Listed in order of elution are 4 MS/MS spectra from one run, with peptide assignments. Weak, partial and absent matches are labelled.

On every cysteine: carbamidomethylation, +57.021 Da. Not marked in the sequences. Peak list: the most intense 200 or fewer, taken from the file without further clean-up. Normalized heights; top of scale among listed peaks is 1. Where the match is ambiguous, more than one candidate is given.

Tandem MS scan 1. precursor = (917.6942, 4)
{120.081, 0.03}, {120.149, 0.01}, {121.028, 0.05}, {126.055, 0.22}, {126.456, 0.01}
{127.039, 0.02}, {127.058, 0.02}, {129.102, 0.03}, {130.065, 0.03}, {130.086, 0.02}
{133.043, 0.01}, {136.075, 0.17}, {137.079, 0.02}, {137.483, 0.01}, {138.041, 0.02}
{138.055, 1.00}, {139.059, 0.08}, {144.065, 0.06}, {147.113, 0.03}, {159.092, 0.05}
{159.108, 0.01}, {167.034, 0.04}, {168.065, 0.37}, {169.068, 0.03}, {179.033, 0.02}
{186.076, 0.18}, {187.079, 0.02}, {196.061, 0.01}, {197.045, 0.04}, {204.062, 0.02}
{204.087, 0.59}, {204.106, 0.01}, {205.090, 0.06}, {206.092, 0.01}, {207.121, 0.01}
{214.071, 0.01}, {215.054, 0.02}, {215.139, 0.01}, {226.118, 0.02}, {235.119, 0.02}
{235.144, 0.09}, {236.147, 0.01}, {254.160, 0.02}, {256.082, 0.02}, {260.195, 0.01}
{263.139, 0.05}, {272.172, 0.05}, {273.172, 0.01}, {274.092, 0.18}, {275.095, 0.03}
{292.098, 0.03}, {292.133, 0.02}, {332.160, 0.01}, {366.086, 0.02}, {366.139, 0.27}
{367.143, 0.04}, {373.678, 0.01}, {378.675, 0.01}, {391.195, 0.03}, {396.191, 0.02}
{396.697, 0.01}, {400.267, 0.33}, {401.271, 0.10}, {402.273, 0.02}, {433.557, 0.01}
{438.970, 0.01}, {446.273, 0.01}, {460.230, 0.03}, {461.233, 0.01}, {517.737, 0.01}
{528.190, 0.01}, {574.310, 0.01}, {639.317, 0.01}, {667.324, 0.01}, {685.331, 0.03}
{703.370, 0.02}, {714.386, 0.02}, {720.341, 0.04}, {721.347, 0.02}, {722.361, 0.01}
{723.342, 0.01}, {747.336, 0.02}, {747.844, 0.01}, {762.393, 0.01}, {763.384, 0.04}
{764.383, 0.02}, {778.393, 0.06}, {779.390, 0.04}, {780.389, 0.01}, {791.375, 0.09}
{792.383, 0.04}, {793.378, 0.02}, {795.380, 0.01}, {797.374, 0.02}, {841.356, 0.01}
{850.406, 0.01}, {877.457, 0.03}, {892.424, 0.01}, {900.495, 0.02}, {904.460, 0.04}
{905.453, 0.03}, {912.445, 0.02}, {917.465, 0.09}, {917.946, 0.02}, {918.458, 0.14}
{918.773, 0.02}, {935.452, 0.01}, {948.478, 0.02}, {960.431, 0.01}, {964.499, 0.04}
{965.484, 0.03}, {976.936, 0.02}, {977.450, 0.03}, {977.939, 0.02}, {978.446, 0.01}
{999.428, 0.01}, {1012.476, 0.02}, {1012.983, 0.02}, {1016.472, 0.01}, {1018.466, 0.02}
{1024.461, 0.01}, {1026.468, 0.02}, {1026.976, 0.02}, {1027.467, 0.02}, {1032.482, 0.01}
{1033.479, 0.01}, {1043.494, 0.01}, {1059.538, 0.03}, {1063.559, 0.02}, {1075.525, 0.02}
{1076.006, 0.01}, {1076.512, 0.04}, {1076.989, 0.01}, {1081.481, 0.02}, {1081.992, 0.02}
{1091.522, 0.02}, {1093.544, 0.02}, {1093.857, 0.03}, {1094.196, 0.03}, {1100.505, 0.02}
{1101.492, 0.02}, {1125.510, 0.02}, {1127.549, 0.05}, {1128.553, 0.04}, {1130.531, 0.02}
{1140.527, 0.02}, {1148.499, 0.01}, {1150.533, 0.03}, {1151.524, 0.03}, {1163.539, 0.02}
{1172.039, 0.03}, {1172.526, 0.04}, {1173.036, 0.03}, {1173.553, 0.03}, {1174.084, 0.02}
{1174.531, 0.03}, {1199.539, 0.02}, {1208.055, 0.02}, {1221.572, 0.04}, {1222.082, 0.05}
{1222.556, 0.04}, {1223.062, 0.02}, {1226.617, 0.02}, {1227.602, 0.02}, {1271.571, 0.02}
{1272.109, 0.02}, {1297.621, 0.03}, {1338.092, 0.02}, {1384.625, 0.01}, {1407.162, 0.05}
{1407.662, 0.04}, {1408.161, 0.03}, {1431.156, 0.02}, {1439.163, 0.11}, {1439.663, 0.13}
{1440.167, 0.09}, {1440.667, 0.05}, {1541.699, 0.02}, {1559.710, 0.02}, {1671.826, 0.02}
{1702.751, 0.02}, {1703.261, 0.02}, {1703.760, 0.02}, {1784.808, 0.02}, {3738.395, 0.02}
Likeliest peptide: VYQPQPHPQPPPYGHCVTDSGVVYSVGM[Oxidation]QWLK [0.80] or VYQPQPHPQPPPYGHCVTDSGVVYSVGMQW[Oxidation]LK [0.10]
Interpreted peaks (first sequence): 129.10 -> y1-H2O, 130.09 -> y1-NH3, 133.04 -> C(cam) immonium, 136.08 -> Y immonium, 137.08 -> Y immonium M+1, 147.11 -> y1, 159.09 -> W immonium, 235.14 -> a2, 236.15 -> a2 M+1, 260.20 -> y2, 263.14 -> b2, 391.20 -> b3, 446.27 -> y3, 714.39 -> y6-CH4SO, 778.39 -> y6, 779.39 -> y6 M+1, 780.39 -> y6 M+2, 850.41 -> b7, 877.46 -> y7, 900.50 -> y8-CH4SO, 964.50 -> y8, 1032.48 -> y18-H2O 2+, 1063.56 -> y9-CH4SO, 1075.53 -> b9, 1127.55 -> y9, 1128.55 -> y9 M+1, 1163.54 -> b21-NH3 2+, 1172.04 -> b21 2+, 1174.53 -> b31 3+, 1221.57 -> b22 2+, 1222.08 -> b22 2+ M+1, 1226.62 -> y10, 1784.81 -> y31 2+

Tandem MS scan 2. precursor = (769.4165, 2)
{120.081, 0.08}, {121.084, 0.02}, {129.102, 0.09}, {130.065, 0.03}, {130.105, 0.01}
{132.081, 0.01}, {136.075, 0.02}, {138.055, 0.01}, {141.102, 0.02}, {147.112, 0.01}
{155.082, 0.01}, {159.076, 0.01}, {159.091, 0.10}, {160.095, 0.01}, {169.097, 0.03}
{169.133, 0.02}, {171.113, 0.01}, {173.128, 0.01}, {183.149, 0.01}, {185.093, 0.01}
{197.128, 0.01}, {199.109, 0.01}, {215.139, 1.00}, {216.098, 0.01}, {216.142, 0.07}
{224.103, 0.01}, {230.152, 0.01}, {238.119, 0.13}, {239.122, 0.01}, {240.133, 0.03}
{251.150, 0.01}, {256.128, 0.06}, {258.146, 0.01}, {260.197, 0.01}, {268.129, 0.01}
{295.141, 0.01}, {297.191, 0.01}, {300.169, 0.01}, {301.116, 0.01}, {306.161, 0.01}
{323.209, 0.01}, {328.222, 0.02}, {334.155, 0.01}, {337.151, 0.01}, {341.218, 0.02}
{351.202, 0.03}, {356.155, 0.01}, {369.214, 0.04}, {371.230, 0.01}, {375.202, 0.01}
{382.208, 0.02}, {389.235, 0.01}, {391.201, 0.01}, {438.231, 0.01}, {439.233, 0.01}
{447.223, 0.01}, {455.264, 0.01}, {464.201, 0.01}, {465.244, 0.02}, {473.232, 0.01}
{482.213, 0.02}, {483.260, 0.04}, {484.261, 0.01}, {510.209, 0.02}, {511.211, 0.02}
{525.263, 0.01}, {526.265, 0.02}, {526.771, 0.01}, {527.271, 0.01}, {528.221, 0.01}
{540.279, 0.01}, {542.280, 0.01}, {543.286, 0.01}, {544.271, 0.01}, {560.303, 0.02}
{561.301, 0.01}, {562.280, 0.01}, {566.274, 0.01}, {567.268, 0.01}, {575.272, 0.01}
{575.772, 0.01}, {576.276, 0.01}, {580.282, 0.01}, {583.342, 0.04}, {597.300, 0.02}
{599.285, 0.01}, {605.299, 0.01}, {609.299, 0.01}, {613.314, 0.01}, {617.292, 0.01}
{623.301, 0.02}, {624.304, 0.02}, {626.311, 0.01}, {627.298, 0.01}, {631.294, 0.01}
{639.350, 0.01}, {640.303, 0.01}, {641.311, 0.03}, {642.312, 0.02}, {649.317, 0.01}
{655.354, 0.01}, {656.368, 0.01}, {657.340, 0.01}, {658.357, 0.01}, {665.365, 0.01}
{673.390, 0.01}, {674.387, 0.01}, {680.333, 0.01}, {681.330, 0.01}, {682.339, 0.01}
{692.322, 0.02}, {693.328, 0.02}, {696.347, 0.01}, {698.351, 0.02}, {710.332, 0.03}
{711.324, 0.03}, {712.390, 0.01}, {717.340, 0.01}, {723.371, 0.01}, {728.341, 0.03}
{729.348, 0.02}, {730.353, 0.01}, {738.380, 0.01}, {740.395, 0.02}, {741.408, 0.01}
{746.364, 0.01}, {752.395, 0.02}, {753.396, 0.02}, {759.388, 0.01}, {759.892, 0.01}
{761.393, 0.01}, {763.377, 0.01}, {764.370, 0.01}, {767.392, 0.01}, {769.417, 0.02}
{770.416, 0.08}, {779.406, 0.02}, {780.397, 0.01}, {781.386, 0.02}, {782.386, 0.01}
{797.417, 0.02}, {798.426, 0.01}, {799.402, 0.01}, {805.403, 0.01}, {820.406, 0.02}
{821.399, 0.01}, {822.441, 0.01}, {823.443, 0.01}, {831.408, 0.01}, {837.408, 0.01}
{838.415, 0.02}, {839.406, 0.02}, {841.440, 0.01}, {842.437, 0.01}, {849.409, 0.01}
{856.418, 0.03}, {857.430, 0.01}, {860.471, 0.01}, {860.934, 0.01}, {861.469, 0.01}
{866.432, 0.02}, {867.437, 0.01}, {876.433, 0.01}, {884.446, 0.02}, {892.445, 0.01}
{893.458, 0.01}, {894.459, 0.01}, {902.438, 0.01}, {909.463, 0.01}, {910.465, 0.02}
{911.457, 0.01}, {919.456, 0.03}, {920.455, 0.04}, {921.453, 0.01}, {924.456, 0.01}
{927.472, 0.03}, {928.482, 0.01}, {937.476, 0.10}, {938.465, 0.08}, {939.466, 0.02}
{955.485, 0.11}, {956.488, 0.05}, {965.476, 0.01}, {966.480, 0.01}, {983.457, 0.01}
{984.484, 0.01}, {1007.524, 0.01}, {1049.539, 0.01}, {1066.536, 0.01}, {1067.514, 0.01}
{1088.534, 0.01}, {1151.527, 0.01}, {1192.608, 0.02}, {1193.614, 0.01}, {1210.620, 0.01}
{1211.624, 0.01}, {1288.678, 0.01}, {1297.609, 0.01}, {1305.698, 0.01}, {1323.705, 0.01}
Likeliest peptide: ASGPGLNTTGVPASLPV [0.98]
Mods: none
Molecular formula: C67H112N18O23
Interpreted peaks: 141.10 -> int. PA-CO, 155.08 -> int. GP, 159.08 -> b2, 169.10 -> int. PA, 171.11 -> int. GL, 197.13 -> y2-H2O, 215.14 -> y2, 216.10 -> b3, 216.14 -> y2 M+1, 238.12 -> int. PAS-H2O, 239.12 -> int. PAS-H2O M+1, 240.13 -> int. TGV-H2O, 256.13 -> int. PAS, 258.15 -> int. TGV, 295.14 -> b4-H2O, 328.22 -> y3, 369.21 -> int. PASL, 382.21 -> int. PGLN, 455.26 -> a6, 465.24 -> b6-H2O, 483.26 -> b6, 484.26 -> b6 M+1, 580.28 -> b7-NH3, 583.34 -> y6, 597.30 -> b7, 680.33 -> b8-H2O, 681.33 -> b8-H2O M+1, 682.34 -> b8-H2O M+2, 698.35 -> b8, 769.42 -> p 2+, 781.39 -> b9-H2O, 782.39 -> b9-H2O M+1, 799.40 -> b9, 838.42 -> b10-H2O, 839.41 -> b10-NH3, 856.42 -> b10, 937.48 -> b11-H2O, 938.47 -> b11-NH3, 939.47 -> b11-NH3 M+1, 955.49 -> b11, 956.49 -> b11 M+1, 1192.61 -> b14-H2O, 1193.61 -> b14-H2O M+1, 1210.62 -> b14, 1211.62 -> b14 M+1, 1305.70 -> b15-H2O, 1323.71 -> b15

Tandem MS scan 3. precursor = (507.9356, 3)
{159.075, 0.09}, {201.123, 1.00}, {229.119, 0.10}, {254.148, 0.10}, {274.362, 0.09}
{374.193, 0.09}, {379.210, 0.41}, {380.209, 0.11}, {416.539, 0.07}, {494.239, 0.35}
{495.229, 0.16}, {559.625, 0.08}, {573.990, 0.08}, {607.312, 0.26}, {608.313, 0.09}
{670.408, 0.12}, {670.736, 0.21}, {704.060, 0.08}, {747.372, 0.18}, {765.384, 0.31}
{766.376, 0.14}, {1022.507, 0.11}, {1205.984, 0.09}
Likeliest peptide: DLGTLSGIGTLDGFR [0.90]
Mods: none
Molecular formula: C66H108N18O23
Interpreted peaks: 159.08 -> int. GT, 201.12 -> a2, 229.12 -> b2, 374.19 -> y7-H2O 2+, 379.21 -> y3, 380.21 -> y3 M+1, 494.24 -> y4, 607.31 -> y5, 608.31 -> y5 M+1, 747.37 -> y7-H2O, 765.38 -> y7, 1022.51 -> y10

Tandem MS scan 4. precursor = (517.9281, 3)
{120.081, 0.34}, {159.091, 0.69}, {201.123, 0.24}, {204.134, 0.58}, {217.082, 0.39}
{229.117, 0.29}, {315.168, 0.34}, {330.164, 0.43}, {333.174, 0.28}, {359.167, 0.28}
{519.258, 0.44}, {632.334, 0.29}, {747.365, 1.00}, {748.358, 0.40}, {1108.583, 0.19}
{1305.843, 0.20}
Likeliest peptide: TDIFQTVDLWEGK [0.99]
Mods: none
Molecular formula: C71H106N16O23
Interpreted peaks: 120.08 -> F immonium, 159.09 -> W immonium, 201.12 -> int. TV, 204.13 -> y2, 217.08 -> b2, 229.12 -> int. DI, 315.17 -> y3-H2O, 330.16 -> b3, 333.17 -> y3, 632.33 -> y5, 747.37 -> y6

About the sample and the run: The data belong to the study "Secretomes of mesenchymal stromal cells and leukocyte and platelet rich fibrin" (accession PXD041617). This one is from Homo sapiens. Experimental condition: material: L-PRF conditioned medium; extract: conditioned medium, 3 kDa ultrafiltration. Digestion enzyme: trypsin. Spectra were recorded on LTQ Orbitrap Elite using HCD fragmentation.